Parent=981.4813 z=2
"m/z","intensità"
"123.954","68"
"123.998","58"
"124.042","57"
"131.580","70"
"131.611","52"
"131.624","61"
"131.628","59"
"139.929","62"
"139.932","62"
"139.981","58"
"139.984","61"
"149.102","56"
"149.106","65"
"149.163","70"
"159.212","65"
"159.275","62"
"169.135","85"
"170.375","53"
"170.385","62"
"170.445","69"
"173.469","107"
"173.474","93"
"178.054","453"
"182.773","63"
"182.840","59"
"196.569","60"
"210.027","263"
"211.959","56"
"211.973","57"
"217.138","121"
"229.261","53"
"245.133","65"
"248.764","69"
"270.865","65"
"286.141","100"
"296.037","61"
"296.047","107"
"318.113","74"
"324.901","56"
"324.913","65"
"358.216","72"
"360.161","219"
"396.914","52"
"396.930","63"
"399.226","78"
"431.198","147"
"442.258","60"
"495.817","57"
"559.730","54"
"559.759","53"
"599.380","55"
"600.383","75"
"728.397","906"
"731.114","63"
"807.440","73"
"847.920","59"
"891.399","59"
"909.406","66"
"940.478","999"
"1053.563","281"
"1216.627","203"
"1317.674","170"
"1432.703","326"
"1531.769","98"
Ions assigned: 217.138 a2; 245.133 b2; 286.141 int DAV; 318.113 int MDA; 360.161 b3; 431.198 b4; 728.397 y6; 891.399 b8-H2O; 909.406 b8; 940.478 y8; 1053.563 y9; 1216.627 y10; 1317.674 y11; 1432.703 y12; 1531.769 y13
Possible peptides:
- LMDAVDTYIPDPVREID - secure
Mods: none
Matched intensity: 50%
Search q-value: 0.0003
Species: Kuenenia stuttgartiensis
Precursor neutral mass: 1960.948 Da
Peptide ends: one end was not made by the enzyme
Order not shown by the fragments: L1-M2, P10-D11, P12-D17

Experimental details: The sample was obtained from Candidatus Kuenenia stuttgartensis. French press lysis, SEC (Superdex 200, 100 mM ammonium bicarbonate), GAPDH internal standard, DTT/IAA, trypsin digestion, C18 desalting, nano-LC-MS/MS on Orbitrap Fusion, 60 min gradient. Conditions of this sample: run type: fraction series; strain: CSTR1; material: cell extract; extract: size exclusion fraction F18 (0.5 mL); fraction: F18. Cleaved with trypsin. These are HCD spectra acquired on Orbitrap Fusion.